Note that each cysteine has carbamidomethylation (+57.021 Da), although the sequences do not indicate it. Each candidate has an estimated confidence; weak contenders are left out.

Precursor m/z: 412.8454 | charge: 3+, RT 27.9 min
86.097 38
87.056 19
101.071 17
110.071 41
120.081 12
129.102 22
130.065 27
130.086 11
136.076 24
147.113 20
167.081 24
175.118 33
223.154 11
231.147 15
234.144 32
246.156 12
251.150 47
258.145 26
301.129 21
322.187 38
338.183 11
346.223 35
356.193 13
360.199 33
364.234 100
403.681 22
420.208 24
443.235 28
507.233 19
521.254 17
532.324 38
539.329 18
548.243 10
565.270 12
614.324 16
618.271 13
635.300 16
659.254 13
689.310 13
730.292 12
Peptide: YHDWGAM[Oxidation]NAR (99%)
Modified residues: oxidation on M7 | Calculated monoisotopic mass: 1235.5142 Da | Matched intensity: 28% | Backbone bonds with an ion: 6 of 9 | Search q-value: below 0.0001 | Residues whose order the peaks leave open: Y1-H2, D3-G5
Annotation: 87.056 (imm N), 110.071 (imm H), 136.076 (imm Y), 175.118 (y1), 246.156 (y2), 301.129 (b2), 360.199 (y3), 443.235 (y4-CH4SO), 507.233 (y4), 618.271 (y6-NH3), 659.254 (b5), 730.292 (b6)
Another precursor seems to contribute: HLIPAANTGESK, 3+, precursor 413.22. Ions: 147.113 (y1), 234.144 (y2), 251.150 (b2), 364.234 (b3), 420.208 (y4), 521.254 (y5), 532.324 (b5), 635.300 (y6)

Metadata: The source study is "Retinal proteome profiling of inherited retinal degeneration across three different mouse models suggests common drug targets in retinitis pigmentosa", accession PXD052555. In terms of species, the sample is from Mus musculus. Experimental condition: material: retina; genotype: wild type; health: healthy; time: postnatal day 38; setting: dark rearing to postnatal day 28, then cyclic light rearing for 9 days; sex: male. Digested with trypsin. These are HCD spectra acquired on Q Exactive.